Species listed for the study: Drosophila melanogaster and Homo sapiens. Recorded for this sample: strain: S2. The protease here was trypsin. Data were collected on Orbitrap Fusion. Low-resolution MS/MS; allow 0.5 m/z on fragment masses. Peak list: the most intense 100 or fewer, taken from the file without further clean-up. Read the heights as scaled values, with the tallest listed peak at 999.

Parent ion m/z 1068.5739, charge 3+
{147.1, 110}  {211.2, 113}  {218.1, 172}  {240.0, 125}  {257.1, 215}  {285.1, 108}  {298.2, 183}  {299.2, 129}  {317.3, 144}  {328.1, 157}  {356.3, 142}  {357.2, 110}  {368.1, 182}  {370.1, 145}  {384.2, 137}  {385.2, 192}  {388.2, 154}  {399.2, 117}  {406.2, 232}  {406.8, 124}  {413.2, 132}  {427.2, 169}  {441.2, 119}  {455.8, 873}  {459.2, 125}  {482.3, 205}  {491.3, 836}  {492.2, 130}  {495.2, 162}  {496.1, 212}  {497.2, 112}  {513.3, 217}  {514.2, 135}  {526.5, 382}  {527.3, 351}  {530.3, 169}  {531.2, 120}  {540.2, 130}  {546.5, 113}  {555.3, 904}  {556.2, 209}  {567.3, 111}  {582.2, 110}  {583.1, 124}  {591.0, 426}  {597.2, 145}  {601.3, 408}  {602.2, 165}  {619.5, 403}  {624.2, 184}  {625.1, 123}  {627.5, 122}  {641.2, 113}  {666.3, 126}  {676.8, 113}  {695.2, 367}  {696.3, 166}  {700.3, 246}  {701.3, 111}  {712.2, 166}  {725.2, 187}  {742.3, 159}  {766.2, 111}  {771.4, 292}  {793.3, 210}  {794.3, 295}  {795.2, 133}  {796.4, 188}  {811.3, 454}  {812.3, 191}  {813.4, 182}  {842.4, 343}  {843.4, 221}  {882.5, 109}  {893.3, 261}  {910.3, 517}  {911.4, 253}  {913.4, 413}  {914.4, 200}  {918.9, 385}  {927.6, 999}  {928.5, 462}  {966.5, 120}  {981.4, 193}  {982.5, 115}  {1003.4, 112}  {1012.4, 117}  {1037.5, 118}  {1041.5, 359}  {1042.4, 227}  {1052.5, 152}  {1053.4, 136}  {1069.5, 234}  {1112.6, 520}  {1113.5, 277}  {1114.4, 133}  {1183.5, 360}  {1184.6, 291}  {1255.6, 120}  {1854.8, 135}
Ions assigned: 147.1 (y1 +K), 218.1 (y2 +A), 317.3 (y3 +V), 388.2 (y4 +A), 459.2 (y5 +A), 530.3 (y6 +A), 601.3 (y7 +A), 700.3 (y8 +V), 771.4 (y9 +A), 842.4 (y10 +A), 913.4 (y11 +A), 1041.5 (y12 +Q), 1112.6 (y13 +A), 1183.5 (y14 +A), 927.6 (y21++), 1012.4 (y23++ +GL), 257.1 (b2 +QQ), 385.2 (b3 +Q), 641.2 (b5 +QQ), 712.2 (b6 +A), 811.3 (b7 +V), 910.3 (b8 +V), 455.8 (b8++), 981.4 (b9 +A), 491.3 (b9++), 1052.5 (b10 +A), 555.3 (b11++ +G), 591.0 (b12++ +A), 441.2 (y5-H2O), 240.0 (b2-NH3), 368.1 (b3-NH3), 495.2 (b4-H2O), 496.1 (b4-NH3), 624.2 (b5-NH3), 695.2 (b6-NH3), 793.3 (b7-H2O), 794.3 (b7-NH3), 893.3 (b8-NH3), 966.5 (b20-H2O++), 1037.5 (b22-H2O++), 513.3 (y6-NH3 or b4), 602.2 (y7 isotope), 696.3 (b6-NH3 isotope), 701.3 (y8 isotope), 795.2 (b7-NH3 isotope), 812.3 (b7 isotope), 843.4 (y10 isotope), 911.4 (b8 isotope), 914.4 (y11 isotope), 982.5 (b9 isotope), 1042.4 (y12 isotope), 1113.5 (y13 isotope), 1184.6 (y14 isotope)
Best hit: QQQQQAVVAAGAGLPLSTNSAAAQAAAVAAAAVAK, 99%
Modifications: none
Elemental formula: C136H231N43O46
Precursor mass error: -1.9 ppm
Intensity explained: 65%
Organism: Drosophila melanogaster
Order taken from the database: G13-L14, P15-A21